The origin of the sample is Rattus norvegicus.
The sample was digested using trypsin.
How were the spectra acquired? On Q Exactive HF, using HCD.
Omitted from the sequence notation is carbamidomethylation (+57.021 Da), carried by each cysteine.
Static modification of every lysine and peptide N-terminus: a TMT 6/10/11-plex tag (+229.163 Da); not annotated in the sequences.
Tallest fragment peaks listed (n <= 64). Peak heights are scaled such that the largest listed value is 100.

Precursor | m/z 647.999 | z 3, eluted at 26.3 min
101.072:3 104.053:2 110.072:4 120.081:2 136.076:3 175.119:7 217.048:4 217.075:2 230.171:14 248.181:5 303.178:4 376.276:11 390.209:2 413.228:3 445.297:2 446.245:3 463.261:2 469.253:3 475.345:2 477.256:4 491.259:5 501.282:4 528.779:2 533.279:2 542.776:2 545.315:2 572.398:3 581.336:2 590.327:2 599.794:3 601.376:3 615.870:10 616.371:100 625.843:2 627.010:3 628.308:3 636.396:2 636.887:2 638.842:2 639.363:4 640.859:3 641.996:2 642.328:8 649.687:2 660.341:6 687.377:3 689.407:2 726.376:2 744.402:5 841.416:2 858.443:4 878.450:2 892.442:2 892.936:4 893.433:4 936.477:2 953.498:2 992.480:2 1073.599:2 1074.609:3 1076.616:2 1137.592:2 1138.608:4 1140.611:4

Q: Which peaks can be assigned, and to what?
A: y1 +R at 175.119; y4 +AGS at 390.209; y5 +T at 491.259; y6 +V at 590.327; y7 +P at 687.377; y8 +G at 744.402; y9 +N at 858.443; b4^2+ at 413.228; b5 +Q at 953.498; b5^2+ at 477.256; b6^2+ +M at 542.776; b7^2+ +N at 599.794; b8^2+ +G at 628.308; b10^2+ +PV at 726.376; y9-NH3 at 841.416; b5-NH3 at 936.477; precursor-H2O^3+ at 641.996; precursor-NH3^3+ at 642.328; Imm-Q at 101.072; Imm-M at 104.053; Imm-F at 120.081; Imm-Y at 136.076; cleaved tag at 230.171

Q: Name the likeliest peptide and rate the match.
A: RFYEQMNGPVTAGSR
Estimated confidence: near certain

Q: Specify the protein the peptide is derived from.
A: Elongation factor 1-delta (Eef1d, Q68FR9), residues 24 to 38 (other genes whose proteins hold it: 1).

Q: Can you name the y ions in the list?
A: y1, y4, y5, y6, y7, y8 and y9.